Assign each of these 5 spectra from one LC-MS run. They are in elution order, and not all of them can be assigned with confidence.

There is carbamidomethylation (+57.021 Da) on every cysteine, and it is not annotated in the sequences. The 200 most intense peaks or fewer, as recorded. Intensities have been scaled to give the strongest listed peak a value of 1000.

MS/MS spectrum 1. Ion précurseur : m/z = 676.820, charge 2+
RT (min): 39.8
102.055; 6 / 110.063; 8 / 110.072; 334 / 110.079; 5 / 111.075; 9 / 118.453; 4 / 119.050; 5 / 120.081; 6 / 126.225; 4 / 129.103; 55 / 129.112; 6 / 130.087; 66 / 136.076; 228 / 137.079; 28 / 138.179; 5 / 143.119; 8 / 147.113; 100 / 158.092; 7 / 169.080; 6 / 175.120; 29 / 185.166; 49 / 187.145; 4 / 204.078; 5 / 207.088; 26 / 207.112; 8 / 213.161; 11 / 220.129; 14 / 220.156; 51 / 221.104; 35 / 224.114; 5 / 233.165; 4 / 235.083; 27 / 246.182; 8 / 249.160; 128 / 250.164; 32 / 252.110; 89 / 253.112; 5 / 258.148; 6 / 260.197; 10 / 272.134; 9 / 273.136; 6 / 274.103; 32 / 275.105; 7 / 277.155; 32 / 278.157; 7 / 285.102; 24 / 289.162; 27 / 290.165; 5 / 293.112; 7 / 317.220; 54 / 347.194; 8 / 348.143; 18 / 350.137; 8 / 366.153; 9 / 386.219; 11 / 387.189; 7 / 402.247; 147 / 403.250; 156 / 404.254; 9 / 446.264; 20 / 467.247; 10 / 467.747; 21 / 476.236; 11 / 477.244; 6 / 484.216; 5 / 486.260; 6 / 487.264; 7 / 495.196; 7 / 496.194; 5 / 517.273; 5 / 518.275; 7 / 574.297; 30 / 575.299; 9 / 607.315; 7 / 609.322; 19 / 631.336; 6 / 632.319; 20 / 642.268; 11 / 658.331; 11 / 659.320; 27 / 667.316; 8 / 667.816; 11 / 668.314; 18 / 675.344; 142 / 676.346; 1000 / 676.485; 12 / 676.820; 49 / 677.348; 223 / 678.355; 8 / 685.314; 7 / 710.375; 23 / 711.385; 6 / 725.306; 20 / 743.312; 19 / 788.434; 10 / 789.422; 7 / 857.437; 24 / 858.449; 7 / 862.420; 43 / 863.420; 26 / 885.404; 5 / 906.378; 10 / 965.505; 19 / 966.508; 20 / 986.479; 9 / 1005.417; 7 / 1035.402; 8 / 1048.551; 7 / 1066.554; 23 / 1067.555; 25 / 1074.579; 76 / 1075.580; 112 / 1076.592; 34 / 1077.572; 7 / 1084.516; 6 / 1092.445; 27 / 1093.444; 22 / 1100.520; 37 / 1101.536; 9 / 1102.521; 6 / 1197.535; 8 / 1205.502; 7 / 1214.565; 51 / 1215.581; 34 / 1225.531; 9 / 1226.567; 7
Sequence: HNNEFTYEGIK isolated at M+1
Estimated confidence: confident
Fragment annotation:
m/z 147.113: y1
m/z 260.197: y2
m/z 317.220: y3
m/z 446.264: y4
m/z 609.322: y5
m/z 710.375: y6
m/z 857.437: y7
m/z 986.479: y8
m/z 1100.520: y9
m/z 1214.565: y10
m/z 252.110: b2
m/z 366.153: b3
m/z 495.196: b4
m/z 642.268: b5
m/z 743.312: b6
m/z 906.378: b7
m/z 1035.402: b8
m/z 1092.445: b9
m/z 1205.502: b10
m/z 129.103: y1-H2O
m/z 130.087: y1-NH3
m/z 1197.535: y10-NH3
m/z 235.083: b2-NH3
m/z 348.143: b3-H2O
m/z 725.306: b6-H2O
m/z 224.114: a2
m/z 667.316: p-H2O^2+
m/z 667.816: p-NH3^2+
m/z 275.105: internal YE-H2O
m/z 293.112: internal YE
m/z 350.137: internal YEG
m/z 102.055: imm E
m/z 110.072: imm H
m/z 120.081: imm F
m/z 136.076: imm Y
m/z 111.075: imm H 13C
m/z 137.079: imm Y 13C
m/z 253.112: b2 13C
m/z 668.314: p-NH3^2+ 13C
m/z 1093.444: b9 13C

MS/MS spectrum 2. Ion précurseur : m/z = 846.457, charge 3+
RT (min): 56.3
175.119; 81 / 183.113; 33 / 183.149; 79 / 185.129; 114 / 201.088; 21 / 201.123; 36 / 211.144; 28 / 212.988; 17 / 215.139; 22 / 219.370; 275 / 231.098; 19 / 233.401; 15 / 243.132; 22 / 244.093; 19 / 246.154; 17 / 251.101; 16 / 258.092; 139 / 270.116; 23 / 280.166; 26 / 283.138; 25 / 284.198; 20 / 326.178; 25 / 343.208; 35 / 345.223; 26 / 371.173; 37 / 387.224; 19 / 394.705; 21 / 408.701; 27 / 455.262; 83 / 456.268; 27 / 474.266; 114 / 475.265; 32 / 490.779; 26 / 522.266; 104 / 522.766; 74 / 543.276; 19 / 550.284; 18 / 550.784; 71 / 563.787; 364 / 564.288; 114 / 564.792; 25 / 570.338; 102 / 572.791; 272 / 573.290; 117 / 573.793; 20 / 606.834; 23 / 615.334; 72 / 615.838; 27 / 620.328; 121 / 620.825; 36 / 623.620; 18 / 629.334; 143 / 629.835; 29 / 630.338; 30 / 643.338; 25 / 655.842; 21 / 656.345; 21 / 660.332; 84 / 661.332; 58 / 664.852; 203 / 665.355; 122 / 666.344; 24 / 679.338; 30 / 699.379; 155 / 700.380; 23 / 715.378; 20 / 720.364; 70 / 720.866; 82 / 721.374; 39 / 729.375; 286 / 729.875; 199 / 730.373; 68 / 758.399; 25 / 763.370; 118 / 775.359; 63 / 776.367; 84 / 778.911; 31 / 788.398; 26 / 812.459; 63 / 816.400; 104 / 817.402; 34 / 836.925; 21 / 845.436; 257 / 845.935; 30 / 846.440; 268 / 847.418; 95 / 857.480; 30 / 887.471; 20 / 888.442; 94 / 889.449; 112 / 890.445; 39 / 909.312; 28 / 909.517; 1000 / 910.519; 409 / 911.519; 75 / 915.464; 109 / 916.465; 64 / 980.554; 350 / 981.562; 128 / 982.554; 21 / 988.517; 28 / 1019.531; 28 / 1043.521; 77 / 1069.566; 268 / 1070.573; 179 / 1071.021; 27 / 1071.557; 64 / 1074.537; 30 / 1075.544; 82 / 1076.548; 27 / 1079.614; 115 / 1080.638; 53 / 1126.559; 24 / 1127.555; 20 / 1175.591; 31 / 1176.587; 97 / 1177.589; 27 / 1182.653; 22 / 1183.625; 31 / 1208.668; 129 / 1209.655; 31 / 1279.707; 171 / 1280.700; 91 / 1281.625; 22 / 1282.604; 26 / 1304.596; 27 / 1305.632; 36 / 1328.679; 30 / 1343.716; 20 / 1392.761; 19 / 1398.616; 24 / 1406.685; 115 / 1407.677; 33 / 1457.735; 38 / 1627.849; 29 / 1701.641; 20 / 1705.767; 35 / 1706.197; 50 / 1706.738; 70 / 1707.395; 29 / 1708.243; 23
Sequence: LAEHDLHVQTIAEVAPIEVQPAR isolated at M+1
Estimated confidence: confident
Fragment annotation:
m/z 175.119: y1
m/z 246.154: y2
m/z 343.208: y3
m/z 570.338: y5
m/z 699.379: y6
m/z 812.459: y7
m/z 909.517: y8
m/z 455.262: y8^2+
m/z 980.554: y9
m/z 490.779: y9^2+
m/z 1079.614: y10
m/z 1208.668: y11
m/z 1279.707: y12
m/z 185.129: b2
m/z 679.338: b6
m/z 816.400: b7
m/z 408.701: b7^2+
m/z 915.464: b8
m/z 1043.521: b9
m/z 522.266: b9^2+
m/z 572.791: b10^2+
m/z 629.334: b11^2+
m/z 1328.679: b12
m/z 664.852: b12^2+
m/z 1457.735: b13
m/z 729.375: b13^2+
m/z 778.911: b14^2+
m/z 1627.849: b15
m/z 326.178: y3-NH3
m/z 1126.559: b10-H2O
m/z 563.787: b10-H2O^2+
m/z 620.328: b11-H2O^2+
m/z 655.842: b12-H2O^2+
m/z 720.364: b13-H2O^2+
m/z 720.866: b13-NH3^2+
m/z 887.471: a8
m/z 183.149: internal PI-CO
m/z 201.088: internal AE
m/z 211.144: internal PI
m/z 215.139: internal TI
m/z 243.132: internal IE
m/z 522.766: b9^2+ 13C
m/z 564.288: b10-H2O^2+ 13C
m/z 564.792: b10-H2O^2+ 13C2
m/z 573.290: b10^2+ 13C
m/z 573.793: b10^2+ 13C2
m/z 620.825: b11-H2O^2+ 13C
m/z 629.835: b11^2+ 13C
m/z 630.338: b11^2+ 13C2
m/z 656.345: b12-H2O^2+ 13C
m/z 665.355: b12^2+ 13C
m/z 700.380: y6 13C
m/z 721.374: b13-NH3^2+ 13C
m/z 729.875: b13^2+ 13C
m/z 730.373: b13^2+ 13C2
m/z 817.402: b7 13C
m/z 910.519: y8 13C
m/z 911.519: y8 13C2
m/z 916.465: b8 13C
m/z 981.562: y9 13C
m/z 1127.555: b10-H2O 13C
m/z 1280.700: y12 13C

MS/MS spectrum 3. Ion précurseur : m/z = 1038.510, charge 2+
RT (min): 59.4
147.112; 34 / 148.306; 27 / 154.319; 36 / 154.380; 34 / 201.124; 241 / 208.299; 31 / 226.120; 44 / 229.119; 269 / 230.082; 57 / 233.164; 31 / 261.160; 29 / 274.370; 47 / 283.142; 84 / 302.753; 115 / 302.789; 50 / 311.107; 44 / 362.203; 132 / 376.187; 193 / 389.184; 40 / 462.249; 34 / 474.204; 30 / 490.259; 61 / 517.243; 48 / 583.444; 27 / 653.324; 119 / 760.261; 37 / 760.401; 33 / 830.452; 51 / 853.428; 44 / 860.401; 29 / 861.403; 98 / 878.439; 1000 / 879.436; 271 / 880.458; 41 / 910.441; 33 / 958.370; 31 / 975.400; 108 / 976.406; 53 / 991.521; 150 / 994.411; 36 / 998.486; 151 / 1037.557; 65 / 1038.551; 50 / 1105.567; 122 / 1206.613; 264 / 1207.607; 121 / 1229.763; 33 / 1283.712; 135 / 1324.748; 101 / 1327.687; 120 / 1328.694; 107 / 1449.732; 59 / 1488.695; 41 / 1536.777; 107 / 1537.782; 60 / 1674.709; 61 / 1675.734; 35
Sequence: DIFYSGSVTNLPQYQSQK isolated at M+1
Estimated confidence: confident
Fragment annotation:
m/z 147.112: y1
m/z 362.203: y3
m/z 490.259: y4
m/z 653.324: y5
m/z 878.439: y7
m/z 991.521: y8
m/z 1105.567: y9
m/z 1206.613: y10
m/z 1449.732: y13
m/z 1536.777: y14
m/z 229.119: b2
m/z 376.187: b3
m/z 861.403: y7-NH3
m/z 201.124: a2
m/z 226.120: internal PQ
m/z 233.164: internal IF-CO
m/z 261.160: internal IF
m/z 389.184: internal PQY
m/z 517.243: internal PQYQ
m/z 879.436: y7 13C
m/z 1207.607: y10 13C
m/z 1537.782: y14 13C

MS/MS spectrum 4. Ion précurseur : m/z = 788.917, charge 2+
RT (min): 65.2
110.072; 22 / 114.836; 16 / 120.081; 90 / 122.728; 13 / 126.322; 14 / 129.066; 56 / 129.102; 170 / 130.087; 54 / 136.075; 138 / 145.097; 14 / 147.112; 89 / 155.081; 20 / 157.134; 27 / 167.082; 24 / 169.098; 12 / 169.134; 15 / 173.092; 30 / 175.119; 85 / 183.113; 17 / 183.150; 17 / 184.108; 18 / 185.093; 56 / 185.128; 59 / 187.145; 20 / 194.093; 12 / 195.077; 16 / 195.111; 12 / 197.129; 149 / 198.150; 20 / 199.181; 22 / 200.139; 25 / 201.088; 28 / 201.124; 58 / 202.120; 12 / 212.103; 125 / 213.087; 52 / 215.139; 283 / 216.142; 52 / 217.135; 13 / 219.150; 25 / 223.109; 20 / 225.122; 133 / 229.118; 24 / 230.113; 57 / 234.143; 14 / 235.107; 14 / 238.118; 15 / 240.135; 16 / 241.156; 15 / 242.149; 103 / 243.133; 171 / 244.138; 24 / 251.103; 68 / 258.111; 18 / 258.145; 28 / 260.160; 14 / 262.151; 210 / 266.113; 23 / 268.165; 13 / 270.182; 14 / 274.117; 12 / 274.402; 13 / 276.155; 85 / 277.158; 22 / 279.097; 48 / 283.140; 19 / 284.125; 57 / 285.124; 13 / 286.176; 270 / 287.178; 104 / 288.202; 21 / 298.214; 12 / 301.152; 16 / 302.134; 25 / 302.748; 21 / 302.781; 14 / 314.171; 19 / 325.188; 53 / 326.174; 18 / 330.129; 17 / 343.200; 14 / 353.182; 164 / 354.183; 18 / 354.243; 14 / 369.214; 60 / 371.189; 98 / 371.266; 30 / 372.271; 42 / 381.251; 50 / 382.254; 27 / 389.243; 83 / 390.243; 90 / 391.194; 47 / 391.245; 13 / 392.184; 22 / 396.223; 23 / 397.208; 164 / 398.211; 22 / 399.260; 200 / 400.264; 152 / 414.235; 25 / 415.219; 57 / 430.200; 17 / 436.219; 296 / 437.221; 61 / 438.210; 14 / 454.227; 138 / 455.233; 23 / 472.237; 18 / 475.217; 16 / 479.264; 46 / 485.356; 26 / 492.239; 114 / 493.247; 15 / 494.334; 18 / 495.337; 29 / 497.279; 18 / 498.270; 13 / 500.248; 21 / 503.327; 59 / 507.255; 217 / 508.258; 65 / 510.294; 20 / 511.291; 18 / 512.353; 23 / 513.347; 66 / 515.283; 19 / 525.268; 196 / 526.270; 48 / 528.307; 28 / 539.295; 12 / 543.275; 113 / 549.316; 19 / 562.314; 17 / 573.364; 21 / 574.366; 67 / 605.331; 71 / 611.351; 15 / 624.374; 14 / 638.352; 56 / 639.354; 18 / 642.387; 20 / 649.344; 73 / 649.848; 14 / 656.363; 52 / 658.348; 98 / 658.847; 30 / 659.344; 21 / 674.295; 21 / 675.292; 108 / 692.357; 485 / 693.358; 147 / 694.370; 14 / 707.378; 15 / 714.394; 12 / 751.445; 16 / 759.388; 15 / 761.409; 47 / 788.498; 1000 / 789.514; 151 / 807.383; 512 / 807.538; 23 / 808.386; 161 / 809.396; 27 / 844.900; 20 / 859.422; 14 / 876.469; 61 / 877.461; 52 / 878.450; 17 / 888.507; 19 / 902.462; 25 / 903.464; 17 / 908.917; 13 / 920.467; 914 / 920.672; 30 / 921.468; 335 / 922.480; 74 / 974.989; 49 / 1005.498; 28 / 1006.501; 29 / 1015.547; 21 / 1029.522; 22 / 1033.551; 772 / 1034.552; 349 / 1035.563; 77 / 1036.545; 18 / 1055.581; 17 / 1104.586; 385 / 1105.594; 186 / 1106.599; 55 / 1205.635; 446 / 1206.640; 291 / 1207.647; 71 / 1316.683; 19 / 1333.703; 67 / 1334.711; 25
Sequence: ELQTAILDSLTESR isolated at M+1
Estimated confidence: confident
Fragment annotation:
m/z 175.119: y1
m/z 262.151: y2
m/z 391.194: y3
m/z 492.239: y4
m/z 605.331: y5
m/z 692.357: y6
m/z 807.383: y7
m/z 920.467: y8
m/z 1033.551: y9
m/z 1104.586: y10
m/z 1205.635: y11
m/z 1333.703: y12
m/z 243.133: b2
m/z 371.189: b3
m/z 472.237: b4
m/z 543.275: b5
m/z 656.363: b6
m/z 244.138: y2-H2O
m/z 475.217: y4-NH3
m/z 902.462: y8-H2O
m/z 1015.547: y9-H2O
m/z 1316.683: y12-NH3
m/z 658.348: y12-H2O^2+
m/z 225.122: b2-H2O
m/z 353.182: b3-H2O
m/z 454.227: b4-H2O
m/z 525.268: b5-H2O
m/z 638.352: b6-H2O
m/z 215.139: a2
m/z 343.200: a3
m/z 515.283: a5
m/z 145.097: internal TA-CO
m/z 155.081: internal TA-H2O
m/z 157.134: internal AI-CO
m/z 173.092: internal TA
m/z 183.113: internal SL-H2O
m/z 185.128: internal AI
m/z 201.124: internal SL
m/z 202.120: internal QT-CO
m/z 212.103: internal QT-H2O
m/z 229.118: internal LD
m/z 230.113: internal QT
m/z 242.149: internal LQ
m/z 268.165: internal TAI-H2O
m/z 283.140: internal QTA-H2O
m/z 286.176: internal TAI
m/z 298.214: internal AIL
m/z 301.152: internal QTA
m/z 399.260: internal TAIL
m/z 414.235: internal LQTA
m/z 216.142: a2 13C
m/z 287.178: internal TAI 13C
m/z 354.183: b3-H2O 13C
m/z 455.233: b4-H2O 13C
m/z 493.247: y4 13C
m/z 526.270: b5-H2O 13C
m/z 639.354: b6-H2O 13C
m/z 658.847: y12-H2O^2+ 13C
m/z 659.344: y12-H2O^2+ 13C2
m/z 693.358: y6 13C
m/z 808.386: y7 13C
m/z 809.396: y7 13C2
m/z 903.464: y8-H2O 13C
m/z 921.468: y8 13C
m/z 1034.552: y9 13C
m/z 1035.563: y9 13C2
m/z 1105.594: y10 13C
m/z 1106.599: y10 13C2
m/z 1206.640: y11 13C
m/z 1207.647: y11 13C2
m/z 1334.711: y12 13C

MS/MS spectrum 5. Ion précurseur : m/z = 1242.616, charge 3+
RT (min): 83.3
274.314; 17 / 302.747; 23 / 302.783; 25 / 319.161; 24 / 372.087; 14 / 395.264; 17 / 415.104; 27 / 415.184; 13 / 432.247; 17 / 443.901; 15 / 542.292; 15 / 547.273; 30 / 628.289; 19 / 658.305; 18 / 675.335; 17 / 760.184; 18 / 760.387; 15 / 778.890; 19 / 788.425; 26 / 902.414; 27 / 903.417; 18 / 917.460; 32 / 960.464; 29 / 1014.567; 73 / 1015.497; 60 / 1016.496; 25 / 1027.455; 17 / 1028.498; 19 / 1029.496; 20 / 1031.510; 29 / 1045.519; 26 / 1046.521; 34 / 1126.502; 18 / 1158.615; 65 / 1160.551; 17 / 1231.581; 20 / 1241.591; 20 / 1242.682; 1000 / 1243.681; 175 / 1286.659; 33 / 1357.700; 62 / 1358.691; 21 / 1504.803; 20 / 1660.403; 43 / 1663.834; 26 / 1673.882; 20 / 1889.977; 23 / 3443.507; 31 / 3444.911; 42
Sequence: KTDGEEELITNLNDVYNLGTFAQIQELQDLGDK isolated at M+2
Estimated confidence: leaning
Close rivals: KTDGEEELITN[Deamidated]LNDVYNLGTFAQIQELQDLGDK isolated at M+1 - doubtful
The extra dalton could be deamidation or an isotope peak.
Fragment annotation under the best match:
m/z 319.161: y3
m/z 432.247: y4
m/z 547.273: y5
m/z 675.335: y6
m/z 788.425: y7
m/z 917.460: y8
m/z 1045.519: y9
m/z 1158.615: y10
m/z 1286.659: y11
m/z 1357.700: y12
m/z 1889.977: y17
m/z 902.414: b8
m/z 1015.497: b9
m/z 1031.510: b18^2+
m/z 658.305: y6-NH3
m/z 1028.498: y9-NH3
m/z 903.417: b8 13C
m/z 1016.496: b9 13C
m/z 1029.496: y9-NH3 13C
m/z 1046.521: y9 13C

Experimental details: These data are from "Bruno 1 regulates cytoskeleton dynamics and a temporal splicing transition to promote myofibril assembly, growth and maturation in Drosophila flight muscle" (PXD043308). The sample originates from Drosophila melanogaster. Conditions of this sample: material: flight muscle. Proteolytic enzyme: trypsin. Note that the data were acquired on Q Exactive HF with HCD fragmentation.